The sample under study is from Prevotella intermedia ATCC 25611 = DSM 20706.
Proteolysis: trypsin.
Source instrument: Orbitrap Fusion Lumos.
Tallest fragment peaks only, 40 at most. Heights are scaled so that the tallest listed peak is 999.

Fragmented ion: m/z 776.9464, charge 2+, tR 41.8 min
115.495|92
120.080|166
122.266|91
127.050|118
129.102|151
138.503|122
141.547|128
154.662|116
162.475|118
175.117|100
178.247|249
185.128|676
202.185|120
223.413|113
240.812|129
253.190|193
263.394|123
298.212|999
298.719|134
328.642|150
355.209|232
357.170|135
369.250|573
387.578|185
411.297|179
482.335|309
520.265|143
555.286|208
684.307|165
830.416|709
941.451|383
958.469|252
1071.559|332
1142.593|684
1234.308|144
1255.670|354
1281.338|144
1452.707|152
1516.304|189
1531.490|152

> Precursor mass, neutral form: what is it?
1551.878 Da, obtained as 2 × (m/z − 1.00728).

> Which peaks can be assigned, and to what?
355.209 y(3)
555.286 y(5)
830.416 y(8)
958.469 y(9)
1071.559 y(10)
1142.593 y(11)
1255.670 y(12)
185.128 b(2)
298.212 b(3)
411.297 b(4)
482.335 b(5)
129.102 y(1)-H2O
941.451 y(9)-NH3
369.250 int. AILA
120.080 immonium F

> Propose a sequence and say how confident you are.
#1 IAILALQGAFAEHAK (confidence 0.99)

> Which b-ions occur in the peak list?
b2, b3, b4 and b5.

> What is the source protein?
Pyridoxal 5'-phosphate synthase subunit PdxT (pdxT, A0A0S3UJW0), residues 3 to 17.